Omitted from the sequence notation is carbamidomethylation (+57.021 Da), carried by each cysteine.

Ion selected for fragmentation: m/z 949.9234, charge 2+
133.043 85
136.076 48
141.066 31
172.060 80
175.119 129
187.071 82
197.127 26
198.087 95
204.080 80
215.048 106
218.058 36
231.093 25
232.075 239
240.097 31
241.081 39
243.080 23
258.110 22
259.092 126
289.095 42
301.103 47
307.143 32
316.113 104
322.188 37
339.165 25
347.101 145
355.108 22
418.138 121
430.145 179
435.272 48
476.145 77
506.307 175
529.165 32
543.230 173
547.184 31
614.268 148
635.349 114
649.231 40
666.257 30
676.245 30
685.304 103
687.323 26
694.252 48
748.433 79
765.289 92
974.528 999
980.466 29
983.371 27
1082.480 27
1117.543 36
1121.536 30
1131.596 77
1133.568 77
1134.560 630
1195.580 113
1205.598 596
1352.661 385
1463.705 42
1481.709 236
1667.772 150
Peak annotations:
175.119,y1 +R
322.188,y2 +F
435.272,y3 +L
506.307,y4 +A
635.349,y5 +E
748.433,y6 +L
974.528,y8 +PE
1134.560,y9 +C
1205.598,y10 +A
1352.661,y11 +F
1481.709,y12 +E
1667.772,y14 +GE
232.075,b2 +AC
289.095,b3 +G
418.138,b4 +E
547.184,b5 +E
694.252,b6 +F
765.289,b7 +A
1117.543,y9-NH3
1463.705,y12-H2O
529.165,b5-H2O
676.245,b6-H2O
204.080,a2
666.257,a6
187.071,int(GE)
218.058,int(CG)
241.081,int(EE-H2O)
259.092,int(EE)
316.113,int(GEE)
347.101,int(CGE)
476.145,int(CGEE)
133.043,C(cam) immonium
Suggested sequence: ACGEEFACPELEALFR - 0.99
Modified residues: only the fixed ones | Molecular formula: C82H123N21O27S2 | Cleavages seen: 13 of 15 | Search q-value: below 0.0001 | Protein match: Adenylate cyclase type 1 (Adcy1, O88444) | Protein's organism: Mus musculus | Observed mass: 1897.832 Da

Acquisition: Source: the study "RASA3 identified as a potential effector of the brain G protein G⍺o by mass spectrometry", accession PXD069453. organism=Mus musculus. Sample conditions: material: whole brain lysate immunoprecipitate; treatment: anti-Gαo IP, GTPγS; dose: 100 µM nucleotide; extract: gel plug in-gel tryptic digest. The digesting enzyme was trypsin. Instrument for these spectra: Q Exactive Plus.